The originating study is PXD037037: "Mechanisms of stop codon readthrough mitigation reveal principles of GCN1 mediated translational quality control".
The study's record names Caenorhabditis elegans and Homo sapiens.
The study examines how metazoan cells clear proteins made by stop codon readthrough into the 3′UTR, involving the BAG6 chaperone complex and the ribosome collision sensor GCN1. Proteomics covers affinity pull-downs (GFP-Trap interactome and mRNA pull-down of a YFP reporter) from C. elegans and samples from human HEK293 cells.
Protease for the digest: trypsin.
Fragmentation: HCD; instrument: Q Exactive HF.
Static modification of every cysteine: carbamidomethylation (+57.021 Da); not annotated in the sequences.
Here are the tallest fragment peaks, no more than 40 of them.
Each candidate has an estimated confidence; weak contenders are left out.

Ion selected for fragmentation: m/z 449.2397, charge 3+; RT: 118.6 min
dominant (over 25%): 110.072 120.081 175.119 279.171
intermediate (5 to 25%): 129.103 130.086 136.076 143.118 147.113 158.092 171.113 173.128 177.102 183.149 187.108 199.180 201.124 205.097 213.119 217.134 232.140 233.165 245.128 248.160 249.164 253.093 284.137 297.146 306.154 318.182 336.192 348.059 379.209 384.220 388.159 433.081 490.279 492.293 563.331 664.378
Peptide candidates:
#1 [Delta:H(2)C(2)]-FAAHTGATAIFGR | 0.85
Modifications: an acetaldehyde adduct on the N-terminus | Theoretical neutral mass: 1344.6939 Da | Precursor mass error: +2.5 ppm | Cleavages seen: 8 of 12 | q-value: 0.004 | Measured neutral mass: 1344.697 Da
Annotation: {"immonium H": 110.072, "immonium F": 120.081, "y1-NH3": 158.092, "y1": 175.119, "internal FG-CO": 177.102, "internal FG": 205.097, "a2": 217.134, "y2": 232.140, "b2": 245.128, "b6-H2O^2+": 297.146, "b6^2+": 306.154, "internal IFG": 318.182, "y3": 379.209, "y4": 492.293, "y5": 563.331, "y6": 664.378}